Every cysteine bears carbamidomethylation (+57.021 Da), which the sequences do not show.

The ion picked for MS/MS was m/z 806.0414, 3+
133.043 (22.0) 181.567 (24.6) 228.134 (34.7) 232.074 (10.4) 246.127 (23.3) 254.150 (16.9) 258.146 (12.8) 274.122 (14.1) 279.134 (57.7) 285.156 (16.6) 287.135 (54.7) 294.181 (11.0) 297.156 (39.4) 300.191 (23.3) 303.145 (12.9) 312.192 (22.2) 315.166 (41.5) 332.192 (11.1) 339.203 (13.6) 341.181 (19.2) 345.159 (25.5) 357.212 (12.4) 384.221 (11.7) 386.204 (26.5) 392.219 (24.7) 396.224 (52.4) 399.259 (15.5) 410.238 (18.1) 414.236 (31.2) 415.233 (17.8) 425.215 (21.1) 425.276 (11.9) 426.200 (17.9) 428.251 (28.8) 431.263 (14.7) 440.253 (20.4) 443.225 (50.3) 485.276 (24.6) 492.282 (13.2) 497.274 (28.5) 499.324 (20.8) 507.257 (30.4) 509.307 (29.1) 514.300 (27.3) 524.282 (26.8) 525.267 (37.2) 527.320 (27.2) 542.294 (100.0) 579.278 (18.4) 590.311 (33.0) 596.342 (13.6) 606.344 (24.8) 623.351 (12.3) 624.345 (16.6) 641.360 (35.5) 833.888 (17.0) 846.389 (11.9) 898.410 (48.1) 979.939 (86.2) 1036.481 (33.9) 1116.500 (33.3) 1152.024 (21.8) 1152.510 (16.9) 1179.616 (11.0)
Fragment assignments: 497.274: y8^2+; 1179.616: y10 +GE; 590.311: y10^2+; 833.888: y14^2+; 898.410: y15^2+ +E; 979.939: y16^2+ +Y; 1036.481: y17^2+ +L; 1116.500: y18^2+ +C; 1152.024: y19^2+ +A; 345.159: b3 +IAC; 133.043: imm(C(cam))
Leading candidate: IACLYEENEDGEVVRVRDSY
Estimated confidence: probable
PTMs: only the fixed ones
Chemical formula: C102H158N28O38S
Bond coverage: 8 of 19
Protein match: Vesicular inhibitory amino acid transporter (SLC32A1, Q9H598)
Residues: 167-186
Order not fixed by the main ion series: E7-D10, G11-E12, V13-Y20

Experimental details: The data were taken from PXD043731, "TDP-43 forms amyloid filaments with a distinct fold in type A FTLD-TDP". The sample material stems from Homo sapiens. Proteins were subjected to digestion with chymotrypsin. Which instrument and fragmentation? Orbitrap Eclipse and HCD.